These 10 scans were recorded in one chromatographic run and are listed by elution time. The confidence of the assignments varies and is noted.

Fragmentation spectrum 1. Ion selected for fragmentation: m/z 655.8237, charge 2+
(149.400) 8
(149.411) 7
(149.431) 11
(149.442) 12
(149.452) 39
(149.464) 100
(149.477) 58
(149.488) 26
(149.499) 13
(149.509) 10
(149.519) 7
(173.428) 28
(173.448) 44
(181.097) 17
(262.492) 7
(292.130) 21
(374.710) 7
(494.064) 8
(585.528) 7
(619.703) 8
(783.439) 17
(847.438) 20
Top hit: YQATPTQGM[+15.9949]VAK
Chance of being right: 55%
Next best: none close
Matched peaks:
m/z 292.130: b2
m/z 783.439: y8-CH4SO
m/z 847.438: y8

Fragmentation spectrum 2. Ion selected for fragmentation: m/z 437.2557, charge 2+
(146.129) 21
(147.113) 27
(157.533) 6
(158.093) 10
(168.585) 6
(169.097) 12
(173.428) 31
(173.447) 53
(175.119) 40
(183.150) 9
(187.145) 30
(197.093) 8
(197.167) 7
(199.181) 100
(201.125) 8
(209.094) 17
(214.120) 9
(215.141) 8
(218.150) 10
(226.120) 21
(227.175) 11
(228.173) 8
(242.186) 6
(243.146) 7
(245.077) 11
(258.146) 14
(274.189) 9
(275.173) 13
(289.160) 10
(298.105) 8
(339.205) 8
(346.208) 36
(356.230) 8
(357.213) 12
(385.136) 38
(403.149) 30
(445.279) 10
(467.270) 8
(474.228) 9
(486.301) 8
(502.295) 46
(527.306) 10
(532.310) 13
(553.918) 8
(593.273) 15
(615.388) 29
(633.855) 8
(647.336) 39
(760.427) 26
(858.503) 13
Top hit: no confident match

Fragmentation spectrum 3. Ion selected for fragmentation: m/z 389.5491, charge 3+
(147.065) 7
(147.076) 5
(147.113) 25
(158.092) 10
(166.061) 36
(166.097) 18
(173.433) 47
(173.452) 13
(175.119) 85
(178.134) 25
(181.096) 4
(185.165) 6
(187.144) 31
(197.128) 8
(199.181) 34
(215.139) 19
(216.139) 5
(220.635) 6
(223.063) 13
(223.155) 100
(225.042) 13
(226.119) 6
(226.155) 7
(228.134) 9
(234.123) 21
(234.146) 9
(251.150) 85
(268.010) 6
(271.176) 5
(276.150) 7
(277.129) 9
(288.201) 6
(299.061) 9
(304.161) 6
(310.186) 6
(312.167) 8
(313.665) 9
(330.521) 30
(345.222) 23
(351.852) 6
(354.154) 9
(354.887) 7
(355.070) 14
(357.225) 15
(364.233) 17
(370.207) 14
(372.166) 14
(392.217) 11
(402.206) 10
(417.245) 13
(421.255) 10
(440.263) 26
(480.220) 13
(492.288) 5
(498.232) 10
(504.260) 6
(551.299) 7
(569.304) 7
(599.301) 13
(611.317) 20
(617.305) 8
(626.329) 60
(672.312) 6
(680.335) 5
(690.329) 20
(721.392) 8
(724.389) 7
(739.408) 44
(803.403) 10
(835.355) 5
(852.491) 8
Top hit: not identified

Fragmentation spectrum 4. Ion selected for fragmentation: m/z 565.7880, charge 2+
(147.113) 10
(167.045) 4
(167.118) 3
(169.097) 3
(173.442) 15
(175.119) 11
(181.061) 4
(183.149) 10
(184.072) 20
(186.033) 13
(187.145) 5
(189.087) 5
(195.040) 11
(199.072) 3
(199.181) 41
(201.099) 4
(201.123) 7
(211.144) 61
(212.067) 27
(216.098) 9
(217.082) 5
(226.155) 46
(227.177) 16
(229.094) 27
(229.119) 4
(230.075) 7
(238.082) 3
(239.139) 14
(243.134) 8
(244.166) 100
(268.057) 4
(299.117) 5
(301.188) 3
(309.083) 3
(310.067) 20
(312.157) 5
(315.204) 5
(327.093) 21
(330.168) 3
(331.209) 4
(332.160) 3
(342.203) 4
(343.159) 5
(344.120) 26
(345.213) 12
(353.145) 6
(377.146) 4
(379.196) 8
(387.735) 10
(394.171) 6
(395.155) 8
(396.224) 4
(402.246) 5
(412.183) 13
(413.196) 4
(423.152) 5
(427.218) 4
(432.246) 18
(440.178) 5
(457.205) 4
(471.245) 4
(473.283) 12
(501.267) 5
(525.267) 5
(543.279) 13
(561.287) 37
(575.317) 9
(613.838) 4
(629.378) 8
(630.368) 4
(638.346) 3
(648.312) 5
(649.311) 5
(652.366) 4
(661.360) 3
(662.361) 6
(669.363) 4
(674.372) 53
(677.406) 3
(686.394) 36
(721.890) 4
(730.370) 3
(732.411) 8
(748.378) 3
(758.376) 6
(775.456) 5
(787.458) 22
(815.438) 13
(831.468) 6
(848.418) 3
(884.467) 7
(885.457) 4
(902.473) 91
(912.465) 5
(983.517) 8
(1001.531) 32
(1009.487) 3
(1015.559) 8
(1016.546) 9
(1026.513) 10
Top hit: NNDLLESTPK
Chance of being right: 99%
Next best: none close
Precursor mass error: -0.1 ppm
Share of listed intensity explained: 46%
Matched peaks:
m/z 147.113: y1
m/z 189.087: internal ST
m/z 199.072: internal ES-H2O
m/z 199.181: internal LL-CO
m/z 201.099: a2
m/z 201.123: internal DL-CO
m/z 212.067: b2-NH3
m/z 217.082: internal ES
m/z 226.155: y2-H2O
m/z 227.177: internal LL
m/z 229.094: b2
m/z 229.119: internal DL
m/z 230.075: internal ND
m/z 243.134: internal LE
m/z 244.166: y2
m/z 312.157: internal LES-H2O
m/z 327.093: b3-NH3
m/z 330.168: internal LES
m/z 342.203: internal DLL
m/z 343.159: internal NDL
m/z 344.120: b3
m/z 345.213: y3
m/z 432.246: y4
m/z 440.178: b4-NH3
m/z 457.205: b4
m/z 471.245: internal DLLE
m/z 543.279: y5-H2O
m/z 561.287: y5
m/z 674.372: y6
m/z 787.458: y7
m/z 884.467: y8-H2O
m/z 885.457: y8-NH3

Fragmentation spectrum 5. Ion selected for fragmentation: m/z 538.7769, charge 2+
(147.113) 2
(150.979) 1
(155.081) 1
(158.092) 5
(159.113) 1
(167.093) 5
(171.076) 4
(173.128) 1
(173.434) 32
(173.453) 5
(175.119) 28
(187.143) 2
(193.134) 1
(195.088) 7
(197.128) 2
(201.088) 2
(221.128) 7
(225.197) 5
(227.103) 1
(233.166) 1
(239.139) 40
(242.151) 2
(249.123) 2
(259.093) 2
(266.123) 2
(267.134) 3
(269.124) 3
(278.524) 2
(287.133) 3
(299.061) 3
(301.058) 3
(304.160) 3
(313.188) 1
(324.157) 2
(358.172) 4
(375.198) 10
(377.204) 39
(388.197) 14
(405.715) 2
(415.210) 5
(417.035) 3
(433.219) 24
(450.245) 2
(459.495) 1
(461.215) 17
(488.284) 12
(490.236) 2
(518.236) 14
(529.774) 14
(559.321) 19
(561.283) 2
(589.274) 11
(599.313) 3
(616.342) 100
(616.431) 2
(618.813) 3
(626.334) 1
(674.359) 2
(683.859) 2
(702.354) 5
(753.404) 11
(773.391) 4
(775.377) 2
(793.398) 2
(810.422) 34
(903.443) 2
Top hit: unidentified

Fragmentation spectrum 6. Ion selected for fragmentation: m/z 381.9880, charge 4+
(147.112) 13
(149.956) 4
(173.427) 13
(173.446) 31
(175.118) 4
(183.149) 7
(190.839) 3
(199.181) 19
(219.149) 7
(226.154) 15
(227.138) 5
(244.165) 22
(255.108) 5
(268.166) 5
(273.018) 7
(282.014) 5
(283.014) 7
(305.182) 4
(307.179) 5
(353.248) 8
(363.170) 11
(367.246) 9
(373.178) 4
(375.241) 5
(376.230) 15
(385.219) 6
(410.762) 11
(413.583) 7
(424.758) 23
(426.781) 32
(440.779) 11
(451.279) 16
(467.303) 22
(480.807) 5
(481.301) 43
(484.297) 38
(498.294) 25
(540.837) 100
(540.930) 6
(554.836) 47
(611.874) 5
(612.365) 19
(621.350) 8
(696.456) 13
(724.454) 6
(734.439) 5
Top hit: unassigned

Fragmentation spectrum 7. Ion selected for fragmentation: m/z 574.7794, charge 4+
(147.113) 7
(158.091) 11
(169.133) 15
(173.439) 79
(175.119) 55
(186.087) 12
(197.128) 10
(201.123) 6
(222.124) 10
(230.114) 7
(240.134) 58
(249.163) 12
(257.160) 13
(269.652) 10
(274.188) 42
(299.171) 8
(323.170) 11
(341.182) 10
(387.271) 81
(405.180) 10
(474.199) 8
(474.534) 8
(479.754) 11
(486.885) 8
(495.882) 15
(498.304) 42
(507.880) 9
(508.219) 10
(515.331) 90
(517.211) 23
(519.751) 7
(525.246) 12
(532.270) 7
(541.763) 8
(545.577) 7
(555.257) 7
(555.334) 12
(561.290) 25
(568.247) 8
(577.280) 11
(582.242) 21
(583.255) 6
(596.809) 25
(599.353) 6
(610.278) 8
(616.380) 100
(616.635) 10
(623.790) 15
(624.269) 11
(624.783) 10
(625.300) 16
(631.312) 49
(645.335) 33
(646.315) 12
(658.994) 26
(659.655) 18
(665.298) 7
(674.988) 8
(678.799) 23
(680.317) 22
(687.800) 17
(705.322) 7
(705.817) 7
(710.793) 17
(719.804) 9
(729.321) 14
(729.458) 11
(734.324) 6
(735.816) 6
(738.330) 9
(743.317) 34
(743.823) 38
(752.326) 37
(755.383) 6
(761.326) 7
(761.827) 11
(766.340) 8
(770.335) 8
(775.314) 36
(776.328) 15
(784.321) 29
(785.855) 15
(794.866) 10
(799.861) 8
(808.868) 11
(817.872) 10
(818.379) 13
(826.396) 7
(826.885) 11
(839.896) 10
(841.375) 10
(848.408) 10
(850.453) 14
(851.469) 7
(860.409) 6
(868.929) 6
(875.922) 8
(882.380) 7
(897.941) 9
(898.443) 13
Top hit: unidentified

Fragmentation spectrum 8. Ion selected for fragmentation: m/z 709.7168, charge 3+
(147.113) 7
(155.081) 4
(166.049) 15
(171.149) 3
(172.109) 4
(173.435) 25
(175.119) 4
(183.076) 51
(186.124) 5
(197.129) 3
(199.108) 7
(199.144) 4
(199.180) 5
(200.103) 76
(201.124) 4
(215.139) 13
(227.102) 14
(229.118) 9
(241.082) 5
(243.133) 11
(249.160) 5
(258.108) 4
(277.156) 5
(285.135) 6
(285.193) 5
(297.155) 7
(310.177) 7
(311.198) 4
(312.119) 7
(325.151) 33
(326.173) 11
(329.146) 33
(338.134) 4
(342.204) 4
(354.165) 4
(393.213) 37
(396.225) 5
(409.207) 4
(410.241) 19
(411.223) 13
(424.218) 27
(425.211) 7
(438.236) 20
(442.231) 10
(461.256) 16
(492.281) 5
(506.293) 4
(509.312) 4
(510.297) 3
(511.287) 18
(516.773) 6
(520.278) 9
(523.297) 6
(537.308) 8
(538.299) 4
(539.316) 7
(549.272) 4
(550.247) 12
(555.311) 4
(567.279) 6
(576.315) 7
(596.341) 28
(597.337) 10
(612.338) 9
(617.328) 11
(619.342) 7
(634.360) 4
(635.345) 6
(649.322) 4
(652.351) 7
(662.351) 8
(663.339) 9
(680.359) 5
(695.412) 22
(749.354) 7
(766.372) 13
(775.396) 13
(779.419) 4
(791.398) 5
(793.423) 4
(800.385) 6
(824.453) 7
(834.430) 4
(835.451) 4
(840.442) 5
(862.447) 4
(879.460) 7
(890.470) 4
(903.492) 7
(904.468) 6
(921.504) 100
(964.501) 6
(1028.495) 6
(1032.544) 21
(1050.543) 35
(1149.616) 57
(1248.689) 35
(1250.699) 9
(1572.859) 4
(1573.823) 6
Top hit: unassigned

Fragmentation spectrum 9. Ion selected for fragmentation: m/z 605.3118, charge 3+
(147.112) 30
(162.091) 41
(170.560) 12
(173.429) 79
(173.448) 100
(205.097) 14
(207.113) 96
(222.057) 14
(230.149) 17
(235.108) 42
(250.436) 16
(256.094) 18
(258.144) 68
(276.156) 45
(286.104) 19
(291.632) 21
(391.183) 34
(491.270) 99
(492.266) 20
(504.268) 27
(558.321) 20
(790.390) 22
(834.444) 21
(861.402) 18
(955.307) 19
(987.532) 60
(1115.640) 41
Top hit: FSTDFTKLQEILDEK
Chance of being right: 99%
Next best: none close
Precursor mass error: -0.5 ppm
Share of listed intensity explained: 47%
Matched peaks:
m/z 147.112: y1
m/z 207.113: a2
m/z 230.149: internal TK
m/z 235.108: b2
m/z 258.144: y2-H2O
m/z 276.156: y2
m/z 391.183: y3
m/z 504.268: y4
m/z 558.321: y9(2+)
m/z 987.532: y8
m/z 1115.640: y9

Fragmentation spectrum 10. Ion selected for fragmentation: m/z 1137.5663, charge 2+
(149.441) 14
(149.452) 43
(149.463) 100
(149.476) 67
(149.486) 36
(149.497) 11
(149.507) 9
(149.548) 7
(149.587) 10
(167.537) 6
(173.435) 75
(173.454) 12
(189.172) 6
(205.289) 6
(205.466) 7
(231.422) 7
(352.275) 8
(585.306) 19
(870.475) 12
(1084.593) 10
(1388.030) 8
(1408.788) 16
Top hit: IYSSGEDNPNLTISVVSFGFK
Chance of being right: 60%
Next best: none close
Matched peaks:
m/z 585.306: y5
m/z 870.475: y8
m/z 1084.593: y10
m/z 1408.788: y13

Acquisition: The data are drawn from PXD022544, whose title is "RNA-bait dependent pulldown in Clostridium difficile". The sample analysed here came from Clostridioides difficile 630. RNA-binding proteins of Clostridium difficile strain 630 were captured from cell lysate with biotinylated bait RNAs on streptavidin beads and identified by mass spectrometry. Bait RNAs coupled to adaptor-biotin streptavidin Dynabeads M-270; lysate applied, washed, eluted with LDS sample buffer; LC-MS/MS on Orbitrap Fusion. Conditions of this sample: strain: 630; material: cell lysate; extract: RNA-bait pull-down eluate (streptavidin beads). The digesting enzyme was trypsin. Acquired on Orbitrap Fusion with HCD.